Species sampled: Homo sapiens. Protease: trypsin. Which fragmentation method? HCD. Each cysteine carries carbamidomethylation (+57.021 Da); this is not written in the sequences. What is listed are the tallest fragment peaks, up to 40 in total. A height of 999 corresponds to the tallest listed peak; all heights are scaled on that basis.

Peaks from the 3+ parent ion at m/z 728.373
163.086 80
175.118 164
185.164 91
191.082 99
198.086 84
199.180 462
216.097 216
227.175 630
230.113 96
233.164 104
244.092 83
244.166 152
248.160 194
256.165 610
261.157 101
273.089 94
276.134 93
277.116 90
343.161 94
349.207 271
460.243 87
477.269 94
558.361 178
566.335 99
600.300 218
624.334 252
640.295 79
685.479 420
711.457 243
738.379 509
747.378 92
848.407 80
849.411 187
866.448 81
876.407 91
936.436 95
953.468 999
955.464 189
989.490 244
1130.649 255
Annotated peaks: 248.16 (y2+ +TK), 349.21 (y3+ +T), 477.27 (y4+ +Q), 624.33 (y5+ +F), 738.38 (y6+ +N), 866.45 (y7+ +Q), 953.47 (y8+ +S), 256.17 (b2+ +[Carbamyl]-VL), 460.24 (y4-NH3+), 849.41 (y7-NH3+), 936.44 (y8-NH3+), 955.46 (y16-H2O++), 198.09 (internal-SQ-H2O), 216.10 (internal-SQ), 230.11 (internal-QT), 233.16 (internal-LF-CO), 244.09 (internal-NE), 261.16 (internal-LF), 276.13 (internal-FQ), 277.12 (internal-FE), 343.16 (internal-EVN)
Interpretation: [Carbamyl]-VLFEKEVNEVSQNFQTTK - 0.90
PTMs: carbamylation on the N-terminus
Calculated monoisotopic mass: 2182.0906 Da
Share of listed intensity explained: 55%
Bond coverage: 8 of 17
Source protein: Protein Niban 1 (NIBAN1, Q9BZQ8)
Taxon: Homo sapiens
Measured neutral mass: 2182.097 Da